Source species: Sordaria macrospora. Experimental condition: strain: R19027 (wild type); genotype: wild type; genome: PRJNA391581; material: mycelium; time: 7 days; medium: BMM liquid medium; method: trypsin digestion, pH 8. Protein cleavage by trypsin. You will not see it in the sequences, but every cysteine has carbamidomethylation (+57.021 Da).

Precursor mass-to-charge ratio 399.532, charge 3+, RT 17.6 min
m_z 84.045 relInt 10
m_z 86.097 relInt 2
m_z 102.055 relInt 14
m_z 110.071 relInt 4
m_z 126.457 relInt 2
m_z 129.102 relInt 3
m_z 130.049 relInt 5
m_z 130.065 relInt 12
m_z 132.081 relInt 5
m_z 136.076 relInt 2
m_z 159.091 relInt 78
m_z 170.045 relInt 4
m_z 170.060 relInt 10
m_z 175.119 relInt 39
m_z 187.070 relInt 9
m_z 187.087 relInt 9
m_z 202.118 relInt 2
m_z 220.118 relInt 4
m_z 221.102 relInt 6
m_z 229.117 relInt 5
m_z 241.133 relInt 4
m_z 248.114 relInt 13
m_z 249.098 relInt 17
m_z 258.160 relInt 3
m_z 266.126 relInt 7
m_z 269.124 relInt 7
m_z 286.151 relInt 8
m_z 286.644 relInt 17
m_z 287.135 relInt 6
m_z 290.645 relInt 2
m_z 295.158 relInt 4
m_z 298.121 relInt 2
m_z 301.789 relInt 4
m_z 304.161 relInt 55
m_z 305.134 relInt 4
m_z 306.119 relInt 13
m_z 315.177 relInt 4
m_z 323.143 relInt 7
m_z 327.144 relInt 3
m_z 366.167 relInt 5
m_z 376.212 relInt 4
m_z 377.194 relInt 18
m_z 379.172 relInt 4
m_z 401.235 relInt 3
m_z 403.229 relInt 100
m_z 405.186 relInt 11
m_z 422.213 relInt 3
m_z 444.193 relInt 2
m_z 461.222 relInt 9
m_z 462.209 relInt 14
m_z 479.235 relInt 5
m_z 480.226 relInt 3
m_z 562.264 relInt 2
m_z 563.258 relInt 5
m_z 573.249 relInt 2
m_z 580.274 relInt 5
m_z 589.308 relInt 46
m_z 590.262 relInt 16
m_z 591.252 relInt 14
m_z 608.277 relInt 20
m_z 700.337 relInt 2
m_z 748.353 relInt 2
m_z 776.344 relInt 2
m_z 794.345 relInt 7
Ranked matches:
1) QHGVGEWVER: 0.99
Formula: C52H77N17O16
Matched intensity: 79%
Backbone bonds with an ion: 8 of 9
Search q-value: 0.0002
From protein: Phytanoyl-CoA dioxygenase family protein (SMACR_03481, A0A8S8ZXQ5)
Neutral mass: 1195.574 Da
Order taken from the database: Q1-H2
Fragment matches:
m_z 84.045 relInt 10 ann imm E-H2O
m_z 86.097 relInt 2 ann unknown
m_z 102.055 relInt 14 ann imm E
m_z 110.071 relInt 4 ann imm H
m_z 126.457 relInt 2 ann unknown
m_z 129.102 relInt 3 ann unknown
m_z 130.049 relInt 5 ann unknown
m_z 130.065 relInt 12 ann unknown
m_z 132.081 relInt 5 ann unknown
m_z 136.076 relInt 2 ann unknown
m_z 159.091 relInt 78 ann imm W
m_z 170.045 relInt 4 ann unknown
m_z 170.060 relInt 10 ann unknown
m_z 175.119 relInt 39 ann y1
m_z 187.070 relInt 9 ann internal GE
m_z 187.087 relInt 9 ann unknown
m_z 202.118 relInt 2 ann y3 2+
m_z 220.118 relInt 4 ann unknown
m_z 221.102 relInt 6 ann unknown
m_z 229.117 relInt 5 ann internal VE
m_z 241.133 relInt 4 ann unknown
m_z 248.114 relInt 13 ann b2-H2O
m_z 249.098 relInt 17 ann b2-NH3
m_z 258.160 relInt 3 ann unknown
m_z 266.126 relInt 7 ann b2
m_z 269.124 relInt 7 ann unknown
m_z 286.151 relInt 8 ann y2-H2O
m_z 286.644 relInt 17 ann y4-NH3 2+
m_z 287.135 relInt 6 ann y2-NH3
m_z 290.645 relInt 2 ann unknown
m_z 295.158 relInt 4 ann y4 2+
m_z 298.121 relInt 2 ann unknown
m_z 301.789 relInt 4 ann unknown
m_z 304.161 relInt 55 ann y2
m_z 305.134 relInt 4 ann b3-H2O
m_z 306.119 relInt 13 ann b3-NH3
m_z 315.177 relInt 4 ann unknown
m_z 323.143 relInt 7 ann b3
m_z 327.144 relInt 3 ann unknown
m_z 366.167 relInt 5 ann unknown
m_z 376.212 relInt 4 ann unknown
m_z 377.194 relInt 18 ann unknown
m_z 379.172 relInt 4 ann unknown
m_z 401.235 relInt 3 ann unknown
m_z 403.229 relInt 100 ann y3
m_z 405.186 relInt 11 ann b4-NH3
m_z 422.213 relInt 3 ann b4
m_z 444.193 relInt 2 ann unknown
m_z 461.222 relInt 9 ann b5-H2O
m_z 462.209 relInt 14 ann b5-NH3
m_z 479.235 relInt 5 ann b5
m_z 480.226 relInt 3 ann unknown
m_z 562.264 relInt 2 ann unknown
m_z 563.258 relInt 5 ann unknown
m_z 573.249 relInt 2 ann unknown
m_z 580.274 relInt 5 ann unknown
m_z 589.308 relInt 46 ann y4
m_z 590.262 relInt 16 ann b6-H2O
m_z 591.252 relInt 14 ann b6-NH3
m_z 608.277 relInt 20 ann b6
m_z 700.337 relInt 2 ann y5-H2O
m_z 748.353 relInt 2 ann unknown
m_z 776.344 relInt 2 ann b7-H2O
m_z 794.345 relInt 7 ann unknown